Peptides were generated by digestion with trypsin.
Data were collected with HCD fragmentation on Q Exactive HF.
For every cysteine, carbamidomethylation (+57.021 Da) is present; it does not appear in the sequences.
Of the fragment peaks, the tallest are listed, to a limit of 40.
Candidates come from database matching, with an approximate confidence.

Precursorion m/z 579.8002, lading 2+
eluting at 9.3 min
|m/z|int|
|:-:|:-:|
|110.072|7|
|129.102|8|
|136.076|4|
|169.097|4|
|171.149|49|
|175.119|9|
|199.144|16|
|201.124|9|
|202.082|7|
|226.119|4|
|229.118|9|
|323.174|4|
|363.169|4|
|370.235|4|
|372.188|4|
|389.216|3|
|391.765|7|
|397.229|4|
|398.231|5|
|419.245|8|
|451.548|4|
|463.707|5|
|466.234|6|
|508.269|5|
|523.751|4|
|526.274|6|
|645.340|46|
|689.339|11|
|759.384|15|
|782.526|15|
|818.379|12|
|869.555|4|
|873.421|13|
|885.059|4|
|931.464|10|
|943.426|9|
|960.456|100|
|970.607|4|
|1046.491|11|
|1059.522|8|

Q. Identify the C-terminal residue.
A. R (arginine).

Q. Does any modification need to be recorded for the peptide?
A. No.

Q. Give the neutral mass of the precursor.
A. Using (m/z − 1.00728) × 2, the mass is 1157.586 Da.

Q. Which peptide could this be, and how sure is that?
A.
  VVSNNPEMIR (99%)

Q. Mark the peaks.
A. 171.149 a2, 175.119 y1, 199.144 b2, 202.082 int(SN), 323.174 y5^2+, 419.245 y3, 645.340 y5, 759.384 y6, 873.421 y7, 943.426 y8-NH3, 960.456 y8, 1059.522 y9

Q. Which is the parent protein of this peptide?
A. Acetyl-CoA hydrolase (ACH1, P32316), residues 352 to 361.